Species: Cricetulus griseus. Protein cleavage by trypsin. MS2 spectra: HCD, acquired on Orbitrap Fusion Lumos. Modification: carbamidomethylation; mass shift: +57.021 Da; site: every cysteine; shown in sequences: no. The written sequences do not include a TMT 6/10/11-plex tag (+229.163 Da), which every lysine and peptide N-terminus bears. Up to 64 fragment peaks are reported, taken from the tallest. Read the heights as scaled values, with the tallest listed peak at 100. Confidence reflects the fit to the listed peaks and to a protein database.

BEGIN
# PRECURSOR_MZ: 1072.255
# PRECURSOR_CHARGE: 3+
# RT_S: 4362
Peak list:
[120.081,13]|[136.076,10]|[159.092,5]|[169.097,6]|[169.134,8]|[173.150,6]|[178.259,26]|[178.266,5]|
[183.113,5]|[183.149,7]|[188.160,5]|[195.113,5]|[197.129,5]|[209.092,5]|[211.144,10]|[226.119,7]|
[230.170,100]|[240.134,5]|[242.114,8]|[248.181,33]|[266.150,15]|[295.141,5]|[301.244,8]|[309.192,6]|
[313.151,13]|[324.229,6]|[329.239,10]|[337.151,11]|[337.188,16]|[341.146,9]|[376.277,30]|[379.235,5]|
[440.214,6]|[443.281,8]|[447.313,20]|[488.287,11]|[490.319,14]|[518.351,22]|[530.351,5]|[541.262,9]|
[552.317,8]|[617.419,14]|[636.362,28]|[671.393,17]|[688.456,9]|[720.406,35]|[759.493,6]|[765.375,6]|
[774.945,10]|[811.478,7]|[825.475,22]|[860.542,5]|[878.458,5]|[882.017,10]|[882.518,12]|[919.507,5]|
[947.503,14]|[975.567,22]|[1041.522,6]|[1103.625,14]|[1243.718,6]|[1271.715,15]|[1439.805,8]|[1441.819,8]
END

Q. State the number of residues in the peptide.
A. Peptide length = 21 residues.

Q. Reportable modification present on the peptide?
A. No reportable modification.

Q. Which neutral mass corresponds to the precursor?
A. 3213.743 Da, where the mass equals 3 times (m/z − 1.00728).

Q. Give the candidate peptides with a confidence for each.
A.
* VNIDFEPFKPINTSLYLCDNK - 99%

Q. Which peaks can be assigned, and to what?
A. {"376.277": "y1", "490.319": "y2", "765.375": "y4", "878.458": "y5", "1041.522": "y6", "329.239": "b1", "443.281": "b2", "671.393": "b4", "947.503": "b6", "774.945": "b9++", "301.244": "a1", "919.507": "a6", "120.081": "immonium F", "136.076": "immonium Y", "230.170": "cleaved tag"}

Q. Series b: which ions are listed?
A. b1, b2, b4, b6 and b9.

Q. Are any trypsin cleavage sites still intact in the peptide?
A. None were missed.

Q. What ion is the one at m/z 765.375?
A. m/z: 765.375 | Ion: y4 | Description: the last 4 residues (CDNK), charge 1+